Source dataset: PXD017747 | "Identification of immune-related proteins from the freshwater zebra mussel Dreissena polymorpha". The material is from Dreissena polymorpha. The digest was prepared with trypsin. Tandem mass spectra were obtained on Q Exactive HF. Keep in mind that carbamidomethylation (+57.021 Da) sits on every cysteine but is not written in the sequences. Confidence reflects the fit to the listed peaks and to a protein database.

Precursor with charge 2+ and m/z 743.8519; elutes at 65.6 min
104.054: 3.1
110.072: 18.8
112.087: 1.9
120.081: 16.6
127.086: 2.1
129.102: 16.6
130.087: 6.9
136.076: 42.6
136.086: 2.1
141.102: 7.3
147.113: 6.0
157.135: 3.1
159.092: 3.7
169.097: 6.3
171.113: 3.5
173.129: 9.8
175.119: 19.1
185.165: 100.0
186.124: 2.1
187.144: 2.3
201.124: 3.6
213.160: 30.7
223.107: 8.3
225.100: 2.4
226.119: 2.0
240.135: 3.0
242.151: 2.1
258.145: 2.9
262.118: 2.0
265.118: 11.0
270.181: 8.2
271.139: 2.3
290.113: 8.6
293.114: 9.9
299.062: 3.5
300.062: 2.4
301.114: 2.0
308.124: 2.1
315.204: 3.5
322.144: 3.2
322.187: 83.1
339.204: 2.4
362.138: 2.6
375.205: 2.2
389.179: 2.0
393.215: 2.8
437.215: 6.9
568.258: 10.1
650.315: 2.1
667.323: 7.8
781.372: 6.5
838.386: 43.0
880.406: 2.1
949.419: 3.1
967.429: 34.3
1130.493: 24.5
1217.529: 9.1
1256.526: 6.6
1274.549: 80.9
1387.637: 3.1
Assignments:
y1: 175.119
y2: 322.187
y3: 437.215
y4: 568.258
y5: 667.323
y6: 781.372
y7: 838.386
y8: 967.429
y9: 1130.493
y10: 1217.529
y11: 1274.549
y12: 1387.637
b2: 213.160
b3: 270.181
y8-H2O: 949.419
y11-H2O: 1256.526
b4-H2O: 339.204
a2: 185.165
IG internal: 171.113
IGS-H2O internal: 240.135
IGS internal: 258.145
YE-CO internal: 265.118
GNV internal: 271.139
GSY-H2O internal: 290.113
YE internal: 293.114
EGN internal: 301.114
GSY internal: 308.124
imm M: 104.054
imm R-NH3: 112.087
imm F: 120.081
imm Y: 136.076
Suggested sequence: VIGSYEGNVMDFR, probability 99%
Modified residues: none
Chemical formula: C65H99N17O21S
Precursor error: -2.0 ppm
Matched intensity: 81%
Backbone bonds with an ion: 12 of 12
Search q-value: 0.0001
Species: Dreissena polymorpha
Neutral mass: 1485.689 Da
Stretches of unproven order: none